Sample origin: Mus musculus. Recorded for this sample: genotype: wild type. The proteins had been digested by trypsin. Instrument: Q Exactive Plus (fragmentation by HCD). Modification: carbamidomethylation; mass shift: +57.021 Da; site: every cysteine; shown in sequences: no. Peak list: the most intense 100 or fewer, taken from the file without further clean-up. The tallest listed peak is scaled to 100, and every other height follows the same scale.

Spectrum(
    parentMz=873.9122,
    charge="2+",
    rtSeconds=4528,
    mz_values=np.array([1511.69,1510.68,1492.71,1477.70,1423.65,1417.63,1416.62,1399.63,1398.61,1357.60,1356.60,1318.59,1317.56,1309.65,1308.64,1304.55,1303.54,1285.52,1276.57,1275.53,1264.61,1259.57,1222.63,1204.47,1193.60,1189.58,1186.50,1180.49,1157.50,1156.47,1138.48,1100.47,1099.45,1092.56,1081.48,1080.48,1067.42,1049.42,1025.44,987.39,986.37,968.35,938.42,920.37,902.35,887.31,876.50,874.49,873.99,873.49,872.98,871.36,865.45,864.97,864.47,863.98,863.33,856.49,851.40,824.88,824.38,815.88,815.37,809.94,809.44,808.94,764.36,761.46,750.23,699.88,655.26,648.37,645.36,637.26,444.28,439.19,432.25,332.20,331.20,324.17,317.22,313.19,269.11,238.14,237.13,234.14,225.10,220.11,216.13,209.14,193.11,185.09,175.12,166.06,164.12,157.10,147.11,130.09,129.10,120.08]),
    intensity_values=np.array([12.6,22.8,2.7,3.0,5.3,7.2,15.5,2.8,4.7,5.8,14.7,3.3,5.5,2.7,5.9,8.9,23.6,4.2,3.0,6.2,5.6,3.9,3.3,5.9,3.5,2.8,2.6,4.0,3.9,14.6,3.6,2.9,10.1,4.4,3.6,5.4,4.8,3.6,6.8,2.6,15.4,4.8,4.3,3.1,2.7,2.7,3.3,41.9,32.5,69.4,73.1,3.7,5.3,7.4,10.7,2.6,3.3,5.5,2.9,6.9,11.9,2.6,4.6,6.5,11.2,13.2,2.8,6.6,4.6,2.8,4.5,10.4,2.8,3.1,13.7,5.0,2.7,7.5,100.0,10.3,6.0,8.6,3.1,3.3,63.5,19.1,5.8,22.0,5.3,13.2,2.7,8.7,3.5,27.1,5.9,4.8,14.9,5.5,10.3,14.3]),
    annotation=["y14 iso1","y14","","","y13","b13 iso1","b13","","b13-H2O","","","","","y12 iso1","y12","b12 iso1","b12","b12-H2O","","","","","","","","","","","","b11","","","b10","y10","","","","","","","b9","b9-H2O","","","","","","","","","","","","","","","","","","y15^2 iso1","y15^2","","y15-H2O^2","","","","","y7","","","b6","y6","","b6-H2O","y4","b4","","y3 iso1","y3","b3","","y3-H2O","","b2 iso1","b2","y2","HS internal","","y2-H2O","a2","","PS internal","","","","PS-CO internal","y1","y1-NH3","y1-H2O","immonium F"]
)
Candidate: VHSDSETDDIGFIPSK
Match confidence: 0.99
Molecular formula: C75H115N19O29
Intensity explained: 51%
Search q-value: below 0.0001
Protein: Disks large homolog 4 (Dlg4, Q62108)
Location: 476-491
Precursor neutral mass: 1745.810 Da
Residues the ladder does not order: S5-E6, T7-D9